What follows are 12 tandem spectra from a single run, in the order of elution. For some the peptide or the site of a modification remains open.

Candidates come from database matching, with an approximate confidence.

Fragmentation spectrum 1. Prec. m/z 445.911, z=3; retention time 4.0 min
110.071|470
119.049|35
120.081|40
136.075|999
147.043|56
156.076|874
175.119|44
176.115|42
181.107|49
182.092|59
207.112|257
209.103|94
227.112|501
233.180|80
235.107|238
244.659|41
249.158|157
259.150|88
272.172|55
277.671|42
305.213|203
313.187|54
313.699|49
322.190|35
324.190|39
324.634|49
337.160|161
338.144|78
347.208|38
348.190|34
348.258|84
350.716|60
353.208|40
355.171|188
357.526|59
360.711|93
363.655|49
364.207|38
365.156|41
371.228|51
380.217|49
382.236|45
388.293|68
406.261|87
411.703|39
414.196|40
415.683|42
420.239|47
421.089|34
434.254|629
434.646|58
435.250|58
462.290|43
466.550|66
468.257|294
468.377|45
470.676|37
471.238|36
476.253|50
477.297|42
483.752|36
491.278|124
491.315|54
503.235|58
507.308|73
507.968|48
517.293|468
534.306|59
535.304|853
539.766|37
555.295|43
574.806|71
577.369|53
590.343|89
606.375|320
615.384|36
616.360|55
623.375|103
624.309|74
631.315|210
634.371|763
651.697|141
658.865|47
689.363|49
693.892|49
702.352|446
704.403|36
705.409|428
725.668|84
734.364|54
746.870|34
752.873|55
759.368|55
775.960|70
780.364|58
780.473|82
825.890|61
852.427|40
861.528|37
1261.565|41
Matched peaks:
| m/z | ion |
|---|---|
| 156.08 | y1 +H |
| 227.11 | y2 +A |
| 355.17 | y3 +Q |
| 468.26 | y4 +L |
| 631.32 | y5 +Y |
| 702.35 | y6 +A |
| 434.25 | b1 +(tmtpro)-E |
| 535.30 | b2 +T |
| 634.37 | b3 +V |
| 705.41 | b4 +A |
| 209.10 | y2-H2O |
| 337.16 | y3-H2O |
| 338.14 | y3-NH3 |
| 517.29 | b2-H2O |
| 616.36 | b3-H2O |
| 406.26 | a1 |
| 507.31 | a2 |
| 606.38 | a3 |
| 207.11 | AY-CO internal |
| 235.11 | AY internal |
| 313.19 | LQA internal |
| 348.19 | AYL internal |
| 110.07 | H immonium |
| 136.08 | Y immonium |
| 305.21 | intact tag |
Potential peptides:
1. (tmtpro)-ETVAYLQAH - 99%
Mods: a TMTpro tag on the N-terminus
Elemental formula: C54[13C]7H95N13[15N]2O18
Bond coverage: 8 of 8
Cleavage: one end was not made by the enzyme

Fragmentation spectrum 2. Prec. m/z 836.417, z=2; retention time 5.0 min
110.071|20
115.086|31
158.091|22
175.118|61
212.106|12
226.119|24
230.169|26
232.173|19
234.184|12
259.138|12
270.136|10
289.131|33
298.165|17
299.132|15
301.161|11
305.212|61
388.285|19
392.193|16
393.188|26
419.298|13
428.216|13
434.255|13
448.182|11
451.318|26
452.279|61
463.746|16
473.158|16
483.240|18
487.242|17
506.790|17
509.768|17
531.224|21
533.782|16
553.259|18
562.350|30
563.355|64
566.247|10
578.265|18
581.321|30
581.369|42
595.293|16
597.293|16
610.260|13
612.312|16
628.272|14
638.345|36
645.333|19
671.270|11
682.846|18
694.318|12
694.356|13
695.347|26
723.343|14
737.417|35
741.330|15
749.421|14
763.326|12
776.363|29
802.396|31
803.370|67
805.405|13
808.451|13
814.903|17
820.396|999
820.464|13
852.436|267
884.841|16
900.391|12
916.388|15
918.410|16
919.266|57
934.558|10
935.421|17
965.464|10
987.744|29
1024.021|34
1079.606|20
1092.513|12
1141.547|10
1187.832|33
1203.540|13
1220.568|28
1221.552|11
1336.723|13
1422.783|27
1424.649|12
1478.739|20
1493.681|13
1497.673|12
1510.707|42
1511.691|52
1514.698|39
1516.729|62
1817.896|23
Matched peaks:
| m/z | ion |
|---|---|
| 175.12 | y1 +R |
| 393.19 | y3 +SM |
| 595.29 | y5 +TT |
| 723.34 | y6 +Q |
| 820.40 | y7 +P |
| 935.42 | y8 +D |
| 1220.57 | y11 +EGV |
| 452.28 | b1 +(tmtpro)-F |
| 581.32 | b2 +E |
| 638.35 | b3 +G |
| 737.42 | b4 +V |
| 852.44 | b5 +D |
| 158.09 | y1-NH3 |
| 289.13 | y2-NH3 |
| 578.27 | y5-NH3 |
| 802.40 | y7-H2O |
| 803.37 | y7-NH3 |
| 918.41 | y8-NH3 |
| 1203.54 | y11-NH3 |
| 226.12 | PQ internal |
| 305.21 | intact tag |
Potential peptides:
1. (tmtpro)-FEGVDPQTTSMR - 99%
Mods: a TMTpro tag on the N-terminus
Elemental formula: C65[13C]7H115N17[15N]2O24S
Bond coverage: 9 of 11
Cleavage: one end was not made by the enzyme

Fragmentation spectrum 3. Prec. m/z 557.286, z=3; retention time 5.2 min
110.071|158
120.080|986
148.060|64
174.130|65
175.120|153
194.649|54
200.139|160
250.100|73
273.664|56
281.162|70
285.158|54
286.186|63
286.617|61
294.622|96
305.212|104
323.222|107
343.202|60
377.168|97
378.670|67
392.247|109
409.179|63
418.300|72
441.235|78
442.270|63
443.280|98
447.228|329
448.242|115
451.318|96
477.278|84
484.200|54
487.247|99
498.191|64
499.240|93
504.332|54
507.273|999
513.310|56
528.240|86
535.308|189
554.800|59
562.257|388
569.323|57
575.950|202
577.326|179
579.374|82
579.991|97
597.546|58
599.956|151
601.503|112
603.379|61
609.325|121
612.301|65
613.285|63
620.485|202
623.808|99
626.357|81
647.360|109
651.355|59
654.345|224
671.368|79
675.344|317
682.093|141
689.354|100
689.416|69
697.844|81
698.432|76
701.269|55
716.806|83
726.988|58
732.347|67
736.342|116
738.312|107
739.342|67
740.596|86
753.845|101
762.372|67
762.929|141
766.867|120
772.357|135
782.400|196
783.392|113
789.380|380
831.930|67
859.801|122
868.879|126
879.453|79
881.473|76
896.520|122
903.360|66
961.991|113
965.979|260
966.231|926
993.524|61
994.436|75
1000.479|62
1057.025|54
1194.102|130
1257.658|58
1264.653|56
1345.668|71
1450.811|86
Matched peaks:
| m/z | ion |
|---|---|
| 175.12 | y1 +R |
| 447.23 | y4 +NAS |
| 562.26 | y5 +N(deam) |
| 675.34 | y6 +L |
| 789.38 | y7 +N |
| 392.25 | b1 +(tmtpro)-S |
| 507.27 | b2 +D |
| 654.35 | b3 +F |
| 782.40 | b4 +Q |
| 881.47 | b5 +V |
| 772.36 | y7-NH3 |
| 626.36 | a3 |
| 120.08 | F immonium |
| 305.21 | intact tag |
Potential peptides:
1. (tmtpro)-SDFQVNLN(deam)NASR - 95%
Mods: a TMTpro tag on the N-terminus and deamidation on N8
Elemental formula: C64[13C]7H113N19[15N]2O25
Bond coverage: 9 of 11

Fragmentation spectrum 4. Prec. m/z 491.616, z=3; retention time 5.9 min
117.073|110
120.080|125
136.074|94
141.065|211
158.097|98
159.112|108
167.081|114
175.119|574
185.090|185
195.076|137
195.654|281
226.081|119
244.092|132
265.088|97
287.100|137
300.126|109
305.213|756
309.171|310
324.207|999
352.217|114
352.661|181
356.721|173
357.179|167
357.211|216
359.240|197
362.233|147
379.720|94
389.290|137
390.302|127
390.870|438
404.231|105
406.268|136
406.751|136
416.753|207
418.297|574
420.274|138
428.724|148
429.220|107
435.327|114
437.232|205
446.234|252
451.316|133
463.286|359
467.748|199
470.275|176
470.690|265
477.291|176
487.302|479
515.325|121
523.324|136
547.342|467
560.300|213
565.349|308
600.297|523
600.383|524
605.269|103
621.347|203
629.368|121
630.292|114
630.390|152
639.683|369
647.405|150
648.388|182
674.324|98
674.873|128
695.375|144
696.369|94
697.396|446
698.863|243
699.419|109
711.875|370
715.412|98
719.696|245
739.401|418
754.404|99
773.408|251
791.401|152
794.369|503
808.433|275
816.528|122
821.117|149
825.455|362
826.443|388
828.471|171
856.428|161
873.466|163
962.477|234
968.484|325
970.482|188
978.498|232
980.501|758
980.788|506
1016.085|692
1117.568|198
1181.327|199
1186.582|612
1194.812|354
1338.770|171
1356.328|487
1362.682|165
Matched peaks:
| m/z | ion |
|---|---|
| 175.12 | y1 +R |
| 359.24 | y3 +AL |
| 487.30 | y4 +Q |
| 600.38 | y5 +I |
| 697.40 | y6 +D(-h2o) |
| 825.46 | y7 +Q |
| 418.30 | b1 +(tmtpro)-I |
| 547.34 | b2 +E |
| 648.39 | b3 +T |
| 873.47 | b5 +QD(-h2o) |
| 470.28 | y4-NH3 |
| 808.43 | y7-NH3 |
| 404.23 | y7-H2O^2+ |
| 856.43 | b5-NH3 |
| 390.30 | a1 |
| 305.21 | intact tag |
Potential peptides:
1. (tmtpro)-IETQD(-h2o)IQALR - 85%
Mods: a TMTpro tag on the N-terminus and dehydration on D5
Elemental formula: C58[13C]7H110N16[15N]2O20
Bond coverage: 8 of 9

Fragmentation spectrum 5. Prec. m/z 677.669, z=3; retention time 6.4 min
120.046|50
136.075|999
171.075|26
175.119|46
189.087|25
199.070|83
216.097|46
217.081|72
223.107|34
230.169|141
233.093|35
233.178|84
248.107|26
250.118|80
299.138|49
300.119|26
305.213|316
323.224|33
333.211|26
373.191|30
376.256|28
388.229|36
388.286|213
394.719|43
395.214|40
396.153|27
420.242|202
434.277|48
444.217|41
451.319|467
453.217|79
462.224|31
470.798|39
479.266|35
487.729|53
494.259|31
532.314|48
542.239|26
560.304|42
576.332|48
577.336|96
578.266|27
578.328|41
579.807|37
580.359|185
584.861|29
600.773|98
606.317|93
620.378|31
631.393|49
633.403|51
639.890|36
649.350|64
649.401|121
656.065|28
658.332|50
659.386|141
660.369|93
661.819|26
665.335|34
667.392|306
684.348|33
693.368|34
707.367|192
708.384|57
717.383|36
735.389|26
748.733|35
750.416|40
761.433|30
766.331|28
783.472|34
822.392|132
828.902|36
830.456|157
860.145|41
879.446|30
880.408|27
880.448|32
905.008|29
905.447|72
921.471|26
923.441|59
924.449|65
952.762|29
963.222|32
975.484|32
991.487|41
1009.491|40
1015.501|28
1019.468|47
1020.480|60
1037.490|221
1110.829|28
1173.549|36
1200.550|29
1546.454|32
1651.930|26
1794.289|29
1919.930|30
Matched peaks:
| m/z | ion |
|---|---|
| 451.32 | y1 +K(tmtpro) |
| 580.36 | y2 +E |
| 667.39 | y3 +S |
| 830.46 | y4 +Y |
| 420.24 | b1 +(tmtpro)-D |
| 606.32 | b2 +W |
| 707.37 | b3 +T |
| 822.39 | b4 +D |
| 923.44 | b5 +T |
| 1037.49 | b6 +N |
| 1200.55 | b7 +Y |
| 1019.47 | b6-H2O |
| 578.33 | a2 |
| 1009.49 | a6 |
| 1015.50 | p^2+ |
| 189.09 | TD-CO internal |
| 199.07 | TD-H2O internal |
| 216.10 | TN internal |
| 217.08 | TD internal |
| 136.08 | Y immonium |
| 305.21 | intact tag |
| 924.45 | b5 isotope |
| 1020.48 | b6-H2O isotope |
Potential peptides:
1. (tmtpro)-DWTDTNYYSEK(tmtpro) selected as M+1 - 99%
Mods: a TMTpro tag on the N-terminus and a TMTpro tag on K11
Elemental formula: C79[13C]14H134N16[15N]4O30
Bond coverage: 10 of 10

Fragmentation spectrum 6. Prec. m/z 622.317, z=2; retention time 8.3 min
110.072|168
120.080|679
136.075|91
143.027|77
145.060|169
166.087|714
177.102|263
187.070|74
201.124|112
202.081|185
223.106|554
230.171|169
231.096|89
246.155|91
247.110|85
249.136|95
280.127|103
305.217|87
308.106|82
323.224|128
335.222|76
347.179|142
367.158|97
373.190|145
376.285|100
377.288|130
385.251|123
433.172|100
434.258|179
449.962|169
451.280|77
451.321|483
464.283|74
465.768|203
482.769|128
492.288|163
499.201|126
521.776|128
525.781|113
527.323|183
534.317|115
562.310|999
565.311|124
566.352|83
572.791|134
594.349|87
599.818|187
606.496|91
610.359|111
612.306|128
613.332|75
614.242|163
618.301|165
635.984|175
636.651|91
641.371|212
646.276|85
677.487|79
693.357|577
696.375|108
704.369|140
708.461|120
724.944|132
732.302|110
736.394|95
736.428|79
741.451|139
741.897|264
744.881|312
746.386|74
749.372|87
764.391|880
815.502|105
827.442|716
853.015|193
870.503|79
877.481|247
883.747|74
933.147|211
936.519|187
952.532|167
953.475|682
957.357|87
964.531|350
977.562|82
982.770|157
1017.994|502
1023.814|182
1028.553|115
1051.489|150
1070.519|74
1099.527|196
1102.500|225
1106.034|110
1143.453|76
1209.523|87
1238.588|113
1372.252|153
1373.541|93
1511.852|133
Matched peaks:
| m/z | ion |
|---|---|
| 166.09 | y1 +F |
| 223.11 | y2 +G |
| 280.13 | y3 +G |
| 367.16 | y4 +S |
| 434.26 | b1 +(tmtpro)-E |
| 562.31 | b2 +Q |
| 693.36 | b3 +M |
| 764.39 | b4 +A |
| 877.48 | b5 +I |
| 746.39 | b4-H2O |
| 534.32 | a2 |
| 736.39 | a4 |
| 202.08 | SGG internal |
| 120.08 | F immonium |
Potential peptides:
1. (tmtpro)-EQMAISGGF - 99%
Mods: a TMTpro tag on the N-terminus
Elemental formula: C48[13C]7H87N11[15N]2O17S
Bond coverage: 8 of 8
Cleavage: one end was not made by the enzyme

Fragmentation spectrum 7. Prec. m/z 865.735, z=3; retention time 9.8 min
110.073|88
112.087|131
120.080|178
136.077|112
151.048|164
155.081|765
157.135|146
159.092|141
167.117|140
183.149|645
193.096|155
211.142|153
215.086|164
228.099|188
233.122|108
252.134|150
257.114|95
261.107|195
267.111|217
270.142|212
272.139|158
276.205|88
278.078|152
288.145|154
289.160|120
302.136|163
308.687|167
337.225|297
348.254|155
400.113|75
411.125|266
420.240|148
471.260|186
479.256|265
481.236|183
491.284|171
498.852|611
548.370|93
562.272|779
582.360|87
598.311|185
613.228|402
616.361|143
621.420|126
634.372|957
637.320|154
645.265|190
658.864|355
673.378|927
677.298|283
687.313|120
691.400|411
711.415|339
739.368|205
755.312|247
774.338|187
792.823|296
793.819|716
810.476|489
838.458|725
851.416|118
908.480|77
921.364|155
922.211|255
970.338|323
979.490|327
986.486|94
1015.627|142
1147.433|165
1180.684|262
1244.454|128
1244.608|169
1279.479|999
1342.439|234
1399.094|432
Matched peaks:
| m/z | ion |
|---|---|
| 289.16 | y2 +NR |
| 562.27 | y4 +C(cam)I |
| 677.30 | y5 +D |
| 921.36 | y7 +N(deam)E |
| 1279.48 | y10 +DQD |
| 420.24 | b1 +(tmtpro)-D |
| 634.37 | b3 +LT |
| 691.40 | b4 +G |
| 838.46 | b5 +F |
| 272.14 | y2-NH3 |
| 1147.43 | y9-NH3 |
| 793.82 | y13-NH3^2+ |
| 616.36 | b3-H2O |
| 673.38 | b4-H2O |
| 252.13 | PGP internal |
| 479.26 | PGPLN internal |
| 112.09 | R-NH3 immonium |
| 120.08 | F immonium |
Potential peptides:
1. (tmtpro)-DLTGFPGPLNDQDN(deam)EDC(cam)INR - 80%

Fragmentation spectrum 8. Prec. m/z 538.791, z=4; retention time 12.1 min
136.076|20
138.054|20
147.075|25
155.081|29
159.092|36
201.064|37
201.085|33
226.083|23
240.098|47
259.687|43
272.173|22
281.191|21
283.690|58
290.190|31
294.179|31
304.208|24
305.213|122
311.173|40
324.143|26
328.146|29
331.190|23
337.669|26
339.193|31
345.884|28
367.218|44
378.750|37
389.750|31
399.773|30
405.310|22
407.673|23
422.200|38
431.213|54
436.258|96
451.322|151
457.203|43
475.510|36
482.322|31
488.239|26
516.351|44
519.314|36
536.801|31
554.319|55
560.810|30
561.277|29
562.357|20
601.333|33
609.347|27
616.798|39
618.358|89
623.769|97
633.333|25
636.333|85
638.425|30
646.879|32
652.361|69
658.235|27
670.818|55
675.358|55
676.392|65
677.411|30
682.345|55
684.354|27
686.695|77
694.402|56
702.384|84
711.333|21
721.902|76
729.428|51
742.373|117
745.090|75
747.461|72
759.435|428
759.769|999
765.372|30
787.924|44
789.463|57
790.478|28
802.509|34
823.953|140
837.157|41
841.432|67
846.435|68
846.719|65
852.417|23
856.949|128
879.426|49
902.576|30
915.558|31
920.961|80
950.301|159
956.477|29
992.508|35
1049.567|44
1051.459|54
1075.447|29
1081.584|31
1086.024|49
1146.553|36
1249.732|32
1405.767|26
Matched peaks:
| m/z | ion |
|---|---|
| 451.32 | y1 +K(tmtpro) |
| 290.19 | y2^2+ +Q |
| 694.40 | y3 +D |
| 436.26 | b1 +(tmtpro)-M |
| 636.33 | b3 +EA |
| 765.37 | b4 +E |
| 879.43 | b5 +N |
| 992.51 | b6 +L |
| 562.36 | y2-NH3 |
| 676.39 | y3-H2O |
| 339.19 | y3-NH3^2+ |
| 790.48 | y4-NH3 |
| 902.58 | y5-H2O |
| 305.21 | intact tag |
Potential peptides:
1. (tmtpro)-MEAENLEQ(-nh3)LIDQK(tmtpro) - 40%

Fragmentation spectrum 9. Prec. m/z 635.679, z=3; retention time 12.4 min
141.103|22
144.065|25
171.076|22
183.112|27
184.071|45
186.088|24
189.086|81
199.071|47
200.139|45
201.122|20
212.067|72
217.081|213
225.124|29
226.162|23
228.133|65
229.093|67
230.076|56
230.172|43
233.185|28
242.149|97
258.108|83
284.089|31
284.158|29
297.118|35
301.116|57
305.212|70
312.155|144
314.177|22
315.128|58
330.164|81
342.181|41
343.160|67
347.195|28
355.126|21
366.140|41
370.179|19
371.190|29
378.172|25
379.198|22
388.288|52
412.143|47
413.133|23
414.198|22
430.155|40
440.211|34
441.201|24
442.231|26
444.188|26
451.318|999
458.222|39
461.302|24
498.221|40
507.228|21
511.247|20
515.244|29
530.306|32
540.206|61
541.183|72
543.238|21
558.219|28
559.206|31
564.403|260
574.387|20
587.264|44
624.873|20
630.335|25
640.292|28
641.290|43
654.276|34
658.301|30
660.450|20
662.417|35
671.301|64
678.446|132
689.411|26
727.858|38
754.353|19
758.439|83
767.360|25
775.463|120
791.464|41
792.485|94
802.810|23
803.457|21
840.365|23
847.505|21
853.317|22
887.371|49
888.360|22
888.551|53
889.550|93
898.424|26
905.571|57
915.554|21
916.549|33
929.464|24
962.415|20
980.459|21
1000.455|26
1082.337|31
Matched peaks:
| m/z | ion |
|---|---|
| 451.32 | y1 +K(tmtpro) |
| 226.16 | y1^2+ |
| 564.40 | y2 +L |
| 678.45 | y3 +N |
| 792.49 | y4 +N |
| 905.57 | y5 +L |
| 217.08 | b2 +DT |
| 330.16 | b3 +L |
| 458.22 | b4 +Q |
| 587.26 | b5 +E |
| 658.30 | b6 +A |
| 887.37 | b8 +ND |
| 1000.46 | b9 +I |
| 775.46 | y4-NH3 |
| 888.55 | y5-NH3 |
| 199.07 | b2-H2O |
| 312.16 | b3-H2O |
| 440.21 | b4-H2O |
| 441.20 | b4-NH3 |
| 640.29 | b6-H2O |
| 189.09 | a2 |
| 186.09 | AN internal |
| 200.14 | LN-CO internal |
| 228.13 | LN internal |
| 229.09 | NN internal |
| 230.08 | ND internal |
| 242.15 | LQ internal |
| 258.11 | QE internal |
| 297.12 | EAN-H2O internal |
| 301.12 | AND internal |
| 315.13 | EAN internal |
| 343.16 | NDI internal |
| 371.19 | LQE internal |
| 414.20 | ANDI internal |
| 430.16 | EAND internal |
| 305.21 | intact tag |
Potential peptides:
1. DTLQEANDILNNLK(tmtpro) - 99%
Mods: a TMTpro tag on K14
Elemental formula: C75[13C]7H138N20[15N]2O29
Bond coverage: 11 of 13

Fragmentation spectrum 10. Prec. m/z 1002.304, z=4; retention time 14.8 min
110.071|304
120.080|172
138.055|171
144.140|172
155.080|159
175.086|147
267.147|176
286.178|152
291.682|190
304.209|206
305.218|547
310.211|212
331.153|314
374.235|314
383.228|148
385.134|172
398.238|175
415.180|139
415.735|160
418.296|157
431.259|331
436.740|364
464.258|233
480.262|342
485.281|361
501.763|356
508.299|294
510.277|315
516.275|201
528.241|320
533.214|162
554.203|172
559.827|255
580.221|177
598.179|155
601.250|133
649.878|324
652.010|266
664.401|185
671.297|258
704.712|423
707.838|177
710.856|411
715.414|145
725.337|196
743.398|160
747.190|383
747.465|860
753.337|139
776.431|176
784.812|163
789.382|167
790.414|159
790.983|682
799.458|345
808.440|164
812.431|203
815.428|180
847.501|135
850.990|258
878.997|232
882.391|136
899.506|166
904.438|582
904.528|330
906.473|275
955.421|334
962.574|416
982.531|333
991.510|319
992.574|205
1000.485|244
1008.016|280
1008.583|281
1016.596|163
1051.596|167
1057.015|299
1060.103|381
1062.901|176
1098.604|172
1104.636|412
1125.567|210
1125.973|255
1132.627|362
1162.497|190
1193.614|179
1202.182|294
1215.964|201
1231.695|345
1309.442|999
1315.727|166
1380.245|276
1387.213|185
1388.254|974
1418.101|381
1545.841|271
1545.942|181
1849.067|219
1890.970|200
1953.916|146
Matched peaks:
| m/z | ion |
|---|---|
| 747.47 | y4 |
| 374.24 | y4^2+ |
| 431.26 | y5^2+ +N |
| 962.57 | y6 +T |
| 790.98 | y9^2+ +SK(tmtpro)V |
| 1060.10 | y13^2+ |
| 1388.25 | y19^2+ |
| 906.47 | b7 |
| 510.28 | b8^2+ +I |
| 1132.63 | b9 +I |
| 1231.70 | b10 +V |
| 715.41 | b12^2+ +PT |
| 982.53 | b22^3+ |
| 847.50 | y10-H2O^2+ |
| 1051.60 | y13-NH3^2+ |
| 501.76 | b8-NH3^2+ |
| 1104.64 | a9 |
| 310.21 | IVP internal |
| 415.18 | PTDT internal |
| 120.08 | F immonium |
Potential peptides:
1. FNRPFLMIIVPTDTQNIFFMSK(tmtpro)VTNPK(tmtpro)QA - 85%
Mods: a TMTpro tag on K22 and a TMTpro tag on K27
Elemental formula: C173[13C]14H295N41[15N]4O47S2
Bond coverage: 11 of 28

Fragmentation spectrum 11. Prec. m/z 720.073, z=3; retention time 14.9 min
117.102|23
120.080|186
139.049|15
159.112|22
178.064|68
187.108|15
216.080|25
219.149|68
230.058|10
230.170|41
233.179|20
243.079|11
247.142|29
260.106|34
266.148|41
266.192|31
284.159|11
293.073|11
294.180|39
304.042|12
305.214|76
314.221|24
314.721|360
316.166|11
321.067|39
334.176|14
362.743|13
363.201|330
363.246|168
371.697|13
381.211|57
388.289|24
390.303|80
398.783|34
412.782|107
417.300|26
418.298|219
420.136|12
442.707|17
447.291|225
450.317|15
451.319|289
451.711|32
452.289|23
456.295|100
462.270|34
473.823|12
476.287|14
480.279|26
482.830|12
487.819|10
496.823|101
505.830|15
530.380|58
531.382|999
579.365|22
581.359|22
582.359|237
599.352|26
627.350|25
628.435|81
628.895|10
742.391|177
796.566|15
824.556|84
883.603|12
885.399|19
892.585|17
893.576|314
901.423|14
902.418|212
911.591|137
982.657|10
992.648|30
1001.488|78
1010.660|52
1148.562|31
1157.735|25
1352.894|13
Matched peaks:
| m/z | ion |
|---|---|
| 451.32 | y1 +K(tmtpro) |
| 582.36 | y2 +M |
| 742.39 | y3 +C(cam) |
| 371.70 | y3^2+ |
| 902.42 | y4 +C(cam) |
| 451.71 | y4^2+ |
| 1001.49 | y5 +V |
| 1148.56 | y6 +F |
| 418.30 | b1 +(tmtpro)-I |
| 531.38 | b2 +L |
| 628.44 | b3 +P |
| 824.56 | b5 +PV |
| 911.59 | b6 +S |
| 1010.66 | b7 +V |
| 1157.74 | b8 +F |
| 885.40 | y4-NH3 |
| 893.58 | b6-H2O |
| 992.65 | b7-H2O |
| 390.30 | a1 |
| 796.57 | a5 |
| 982.66 | a7 |
| 159.11 | VS-CO internal |
| 187.11 | VS internal |
| 219.15 | VF-CO internal |
| 247.14 | VF internal |
| 260.11 | VC(cam) internal |
| 266.15 | PVS-H2O internal |
| 284.16 | PVS internal |
| 293.07 | C(cam)C(cam)-CO internal |
| 294.18 | PPV internal |
| 316.17 | SVF-H2O internal |
| 321.07 | C(cam)C(cam) internal |
| 334.18 | SVF internal |
| 381.21 | PPVS internal |
| 420.14 | VC(cam)C(cam) internal |
| 480.28 | PPVSV internal |
| 627.35 | PPVSVF internal |
| 120.08 | F immonium |
| 305.21 | intact tag |
Potential peptides:
1. (tmtpro)-ILPPVSVFVC(cam)C(cam)MK(tmtpro) - 99%
Mods: a TMTpro tag on the N-terminus, carbamidomethylation on C10, carbamidomethylation on C11 and a TMTpro tag on K13
Elemental formula: C86[13C]14H166N18[15N]4O23S3
Bond coverage: 11 of 12
Cleavage: one end was not made by the enzyme

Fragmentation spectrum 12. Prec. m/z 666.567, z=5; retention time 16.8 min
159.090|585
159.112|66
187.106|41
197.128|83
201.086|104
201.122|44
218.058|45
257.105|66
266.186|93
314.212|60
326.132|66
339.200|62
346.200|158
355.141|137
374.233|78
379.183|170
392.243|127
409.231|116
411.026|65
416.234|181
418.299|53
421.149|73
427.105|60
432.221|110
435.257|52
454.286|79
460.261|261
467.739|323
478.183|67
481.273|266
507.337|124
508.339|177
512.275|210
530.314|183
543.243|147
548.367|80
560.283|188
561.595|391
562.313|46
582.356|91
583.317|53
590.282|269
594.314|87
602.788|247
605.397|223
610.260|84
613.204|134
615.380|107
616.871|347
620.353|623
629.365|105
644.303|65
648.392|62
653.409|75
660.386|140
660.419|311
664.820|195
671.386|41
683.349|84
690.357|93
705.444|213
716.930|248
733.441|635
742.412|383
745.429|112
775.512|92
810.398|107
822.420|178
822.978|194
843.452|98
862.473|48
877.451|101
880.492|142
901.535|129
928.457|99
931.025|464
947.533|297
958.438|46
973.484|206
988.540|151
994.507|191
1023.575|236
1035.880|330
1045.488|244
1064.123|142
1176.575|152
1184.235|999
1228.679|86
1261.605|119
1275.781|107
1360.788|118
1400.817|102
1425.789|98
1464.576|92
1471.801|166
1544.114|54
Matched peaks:
| m/z | ion |
|---|---|
| 508.34 | y2 +GK(tmtpro) |
| 616.87 | y8^2+ |
| 660.39 | y9^2+ +S |
| 716.93 | y10^2+ +L |
| 392.24 | b1 +(tmtpro)-S |
| 620.35 | b3 +ID |
| 733.44 | b4 +I |
| 988.54 | b6-H2O |
| 705.44 | a4 |
| 159.09 | W immonium |
Potential peptides:
1. (tmtpro)-SIDIWSVGC(cam)ILAEM(ox)LSNRPIFPGK(tmtpro) selected as M+1 - 90%
Mods: a TMTpro tag on the N-terminus, carbamidomethylation on C9, oxidation on M14 and a TMTpro tag on K24
Elemental formula: C138[13C]14H245N33[15N]4O41S2
Bond coverage: 7 of 23

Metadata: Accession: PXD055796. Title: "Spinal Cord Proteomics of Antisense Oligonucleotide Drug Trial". Sample source (organism): Homo sapiens. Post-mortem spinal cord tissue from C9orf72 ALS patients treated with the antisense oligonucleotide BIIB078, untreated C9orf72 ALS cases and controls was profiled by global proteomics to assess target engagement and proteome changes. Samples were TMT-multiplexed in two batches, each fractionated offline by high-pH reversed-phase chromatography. Recorded for this sample: run type: fraction series; material: spinal cord tissue; extract: high-pH reversed-phase peptide fraction; fraction: 62. For digestion, trypsin was used. Instrument used: Orbitrap Astral. Fragmentation used: HCD.